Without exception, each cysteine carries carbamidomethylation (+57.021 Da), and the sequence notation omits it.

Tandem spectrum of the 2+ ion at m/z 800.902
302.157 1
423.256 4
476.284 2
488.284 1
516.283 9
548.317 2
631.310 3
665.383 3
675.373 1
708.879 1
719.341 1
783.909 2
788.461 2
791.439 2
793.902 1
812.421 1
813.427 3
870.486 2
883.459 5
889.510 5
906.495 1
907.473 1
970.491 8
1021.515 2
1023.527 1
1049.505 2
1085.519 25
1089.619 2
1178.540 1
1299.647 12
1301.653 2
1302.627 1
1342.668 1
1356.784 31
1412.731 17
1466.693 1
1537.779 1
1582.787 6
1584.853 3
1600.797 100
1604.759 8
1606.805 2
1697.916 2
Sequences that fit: {"GMLK[hydroxyisobutyryl]DSAM[Oxidation]LEYLK": "probable, 90%"}
Modifications: hydroxyisobutyrylation on K4 and oxidation on M8 | Formula: C70H117N15O23S2 | Theoretical neutral mass: 1599.7888 Da | Intensity explained: 69% | Neutral mass: 1599.789 Da
Annotated peaks: 423.256 y3 | 665.383 y5 | 812.421 y6 | 883.459 y7 | 970.491 y8 | 1085.519 y9 | 1299.647 y10 | 1412.731 y11 | 516.283 b4 | 631.310 b5 | 1049.505 b9 | 1178.540 b10 | 906.495 y8-CH4SO | 1021.515 y9-CH4SO | 719.341 b12-NH3^2+ | 1600.797 precursor

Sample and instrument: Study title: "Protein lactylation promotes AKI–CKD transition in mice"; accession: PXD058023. Derived from Mus musculus. Recorded for this sample: material: kidney. Digestion enzyme: trypsin. Instrument used: timsTOF Pro. Where isotope peaks gave a fragment's charge, it was converted to its singly charged m/z.